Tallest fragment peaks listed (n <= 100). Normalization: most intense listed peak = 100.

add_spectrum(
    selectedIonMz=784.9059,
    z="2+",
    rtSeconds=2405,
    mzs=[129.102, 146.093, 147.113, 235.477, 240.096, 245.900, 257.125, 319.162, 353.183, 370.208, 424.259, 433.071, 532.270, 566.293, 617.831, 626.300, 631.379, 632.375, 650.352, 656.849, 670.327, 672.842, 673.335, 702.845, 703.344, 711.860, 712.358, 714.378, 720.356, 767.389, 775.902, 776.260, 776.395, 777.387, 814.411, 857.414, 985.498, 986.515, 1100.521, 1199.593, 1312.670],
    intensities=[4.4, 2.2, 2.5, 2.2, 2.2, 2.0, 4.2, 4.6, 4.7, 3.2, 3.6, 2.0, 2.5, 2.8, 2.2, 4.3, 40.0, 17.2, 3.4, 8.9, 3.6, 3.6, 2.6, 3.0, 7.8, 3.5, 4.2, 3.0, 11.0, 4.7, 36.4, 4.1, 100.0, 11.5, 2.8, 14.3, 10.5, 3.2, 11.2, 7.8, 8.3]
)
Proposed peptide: QQLVDKHSTGGVGDK (prob. 99%)
Modifications: none | Formula: C65H109N21O24 | Calculated monoisotopic mass: 1567.7954 Da | From protein: Thymidine phosphorylase (TYMP, P19971) | Protein positions: 110-124 | Residues the ladder does not order: S8-T9, G10-V12, G13-D14
Ion assignments: y1 at 147.11 | y3 at 319.16 | y6 at 532.27 | y8 at 720.36 | y9 at 857.41 | y10 at 985.50 | y11 at 1100.52 | y12 at 1199.59 | y13 at 1312.67 | y13++ at 656.85 | b2 at 257.13 | b3 at 370.21 | b14++ at 711.86 | y1-H2O at 129.10 | y14-NH3++ at 712.36 | b2-NH3 at 240.10 | b3-NH3 at 353.18 | b5-H2O at 566.29 | b14-H2O++ at 702.85 | b14-NH3++ at 703.34 | p-H2O++ at 775.90 | p-NH3++ at 776.40

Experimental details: Organism of origin: Homo sapiens. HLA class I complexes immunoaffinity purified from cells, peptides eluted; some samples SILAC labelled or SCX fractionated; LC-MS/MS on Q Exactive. Sample conditions: strain: HCC1143; material: cells; extract: HLA class I bound peptides (immunoprecipitation); method: Q Exactive. The method of fragmentation was HCD.